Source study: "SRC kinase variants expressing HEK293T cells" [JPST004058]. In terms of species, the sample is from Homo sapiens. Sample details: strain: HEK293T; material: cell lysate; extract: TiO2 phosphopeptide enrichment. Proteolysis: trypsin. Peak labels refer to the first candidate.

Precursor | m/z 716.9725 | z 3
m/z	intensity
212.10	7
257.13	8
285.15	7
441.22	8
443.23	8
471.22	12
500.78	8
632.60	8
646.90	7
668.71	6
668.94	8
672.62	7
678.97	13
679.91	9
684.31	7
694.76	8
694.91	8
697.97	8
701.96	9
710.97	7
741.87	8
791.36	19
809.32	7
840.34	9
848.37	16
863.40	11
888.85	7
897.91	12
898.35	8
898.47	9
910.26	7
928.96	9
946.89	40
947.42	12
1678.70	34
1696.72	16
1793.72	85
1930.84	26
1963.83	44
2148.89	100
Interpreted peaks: {"257.13": "b4", "443.23": "a6", "471.22": "b6", "684.31": "prec-H3PO4+++", "697.97": "y19+++", "710.97": "prec-H2O+++", "848.37": "y15-H3PO4++", "863.40": "y7", "888.85": "y15-NH3++", "897.91": "y16-H3PO4++", "946.89": "y16++", "1678.70": "y14", "1793.72": "y15", "1963.83": "y17"}
Peptide matches:
  GGAAVDPDS[Phospho]GLEHS[Phospho]AHVLEK [0.90]
Modified residues: phosphorylation on S9 and phosphorylation on S14
Calculated mass: 2147.8926 Da
Matched intensity: 47%
Backbone bonds with an ion: 6 of 19
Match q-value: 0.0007